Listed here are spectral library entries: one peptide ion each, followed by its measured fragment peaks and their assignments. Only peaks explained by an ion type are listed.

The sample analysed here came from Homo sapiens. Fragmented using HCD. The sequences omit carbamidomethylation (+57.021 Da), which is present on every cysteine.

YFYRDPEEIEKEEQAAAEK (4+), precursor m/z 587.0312
* x=102.06 y=15 immonium E
* x=120.08 y=62 immonium F
* x=129.10 y=38 y1-H2O+
* x=130.09 y=16 y1-NH3+
* x=136.08 y=100 immonium Y
* x=147.11 y=24 y1+
* x=215.14 y=43 int(EI-CO)
* x=241.08 y=5 int(EE-H2O)
* x=243.14 y=33 int(EI)
* x=258.15 y=10 y2-H2O+
* x=259.09 y=7 int(EE)
* x=276.16 y=7 y2+
* x=283.15 y=41 a2+
* x=311.14 y=7 b2+
* x=342.18 y=7 int(QAAA)
* x=347.19 y=7 y3+
* x=418.23 y=8 y4+
* x=435.20 y=8 int(YRD)
* x=489.27 y=7 y5+
* x=502.26 y=9 y9++
* x=557.78 y=4 y10-H2O++
* x=582.27 y=8 int(FYRD)
* x=623.32 y=4 y11++
* x=679.00 y=29 y17+++
* x=687.84 y=6 y12++
* x=728.02 y=16 y18+++
* x=745.33 y=8 b5+
* x=746.38 y=8 y7+
* x=875.42 y=16 y8+
* x=1003.51 y=7 y9+
Est. probability: 0.99

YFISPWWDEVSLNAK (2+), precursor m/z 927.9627
* x=120.08 y=6 immonium F
* x=129.10 y=1 y1-H2O+
* x=136.08 y=18 immonium Y
* x=147.11 y=3 y1+
* x=201.12 y=16 y2-NH3+
* x=218.15 y=5 y2+
* x=261.16 y=3 int(FI)
* x=283.15 y=49 a2+
* x=311.14 y=100 b2+
* x=315.17 y=2 y3-NH3+
* x=330.18 y=3 int(FIS-H2O)
* x=332.19 y=8 y3+
* x=348.19 y=5 int(FIS)
* x=371.17 y=3 int(SPW)
* x=424.22 y=25 b3+
* x=445.28 y=4 y4+
* x=470.22 y=2 int(PWW)
* x=483.26 y=5 a4+
* x=493.25 y=13 b4-H2O+
* x=511.26 y=29 b4+
* x=532.31 y=15 y5+
* x=585.25 y=3 int(PWWD)
* x=608.31 y=2 b5+
* x=624.31 y=1 y10++
* x=631.38 y=4 y6+
* x=672.84 y=41 y11++
* x=707.35 y=2 y12-H2O++
* x=716.35 y=22 y12++
* x=716.85 y=23 y12++ isotope
* x=760.43 y=6 y7+
* x=772.89 y=5 y13++
* x=794.39 y=3 b6+
* x=846.42 y=1 y14++
* x=846.93 y=2 y14++ isotope
* x=875.45 y=15 y8+
* x=918.96 y=2 precursor-H2O++
* x=919.46 y=5 precursor-NH3++
* x=980.47 y=2 b7+
* x=1061.53 y=14 y9+
* x=1247.61 y=6 y10+
* x=1344.67 y=58 y11+
* x=1431.70 y=30 y12+
* x=1544.78 y=9 y13+
Est. probability: 0.99

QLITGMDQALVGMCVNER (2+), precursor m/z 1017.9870
* x=175.12 y=7 y1+
* x=197.13 y=23 int(IT-H2O)
* x=214.15 y=45 a2+
* x=215.14 y=6 int(IT)
* x=224.14 y=19 b2-H2O+
* x=242.15 y=48 b2+
* x=337.22 y=6 b3-H2O+
* x=355.23 y=25 b3+
* x=401.17 y=4 y3-NH3+
* x=405.14 y=7 int(TGMD)
* x=418.20 y=5 y3+
* x=439.25 y=5 b4-NH3+
* x=496.28 y=8 b5-NH3+
* x=517.28 y=5 y4+
* x=677.30 y=16 y5+
* x=741.37 y=5 b7-H2O+
* x=808.34 y=8 y6+
* x=865.36 y=100 y7+
* x=941.44 y=18 b9-NH3+
* x=958.47 y=7 b9+
* x=964.43 y=55 y8+
* x=1008.98 y=16 precursor-H2O++
* x=1009.49 y=26 precursor-NH3++
* x=1077.51 y=35 y9+
* x=1148.55 y=34 y10+
* x=1259.58 y=7 y11-NH3+
* x=1276.60 y=30 y11+
* x=1391.64 y=35 y12+
* x=1522.68 y=9 y13+
* x=1579.71 y=37 y14+
* x=1680.74 y=60 y15+
* x=1793.83 y=21 y16+
Est. probability: 0.99

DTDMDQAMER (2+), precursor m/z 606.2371
* x=101.07 y=11 immonium Q
* x=104.05 y=18 immonium M
* x=175.12 y=47 y1+
* x=189.09 y=69 a2+
* x=199.07 y=72 b2-H2O+
* x=217.08 y=40 b2+
* x=219.08 y=19 int(DM-CO)
* x=244.09 y=7 int(DQ)
* x=247.08 y=11 int(DM)
* x=304.16 y=22 y2+
* x=314.10 y=61 b3-H2O+
* x=315.13 y=7 int(DQA)
* x=332.11 y=53 b3+
* x=362.10 y=7 int(DMD)
* x=435.20 y=27 y3+
* x=506.24 y=52 y4+
* x=616.29 y=6 y5-H2O+
* x=617.27 y=21 y5-NH3+
* x=634.30 y=70 y5+
* x=732.30 y=8 y6-NH3+
* x=749.33 y=100 y6+
* x=880.37 y=63 y7+
* x=995.40 y=88 y8+
Est. probability: 0.99

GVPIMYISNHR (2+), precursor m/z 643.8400
* x=129.10 y=21 a2+
* x=136.08 y=6 immonium Y
* x=157.10 y=5 b2+
* x=175.12 y=11 y1+
* x=183.15 y=59 int(PI-CO)
* x=211.15 y=46 int(PI)
* x=254.15 y=8 b3+
* x=295.11 y=3 int(MY)
* x=310.21 y=6 int(VPI)
* x=312.18 y=5 y2+
* x=342.18 y=21 int(PIM)
* x=364.19 y=5 int(YIS)
* x=426.22 y=5 y3+
* x=460.73 y=12 y7++
* x=505.25 y=11 int(PIMY)
* x=513.26 y=29 y4+
* x=517.26 y=6 y8++
* x=557.28 y=5 y9-NH3++
* x=565.80 y=66 y9++
* x=626.34 y=34 y5+
* x=789.40 y=65 y6+
* x=903.42 y=5 y7-NH3+
* x=920.45 y=100 y7+
* x=1033.53 y=17 y8+
* x=1130.58 y=20 y9+
Est. probability: 0.99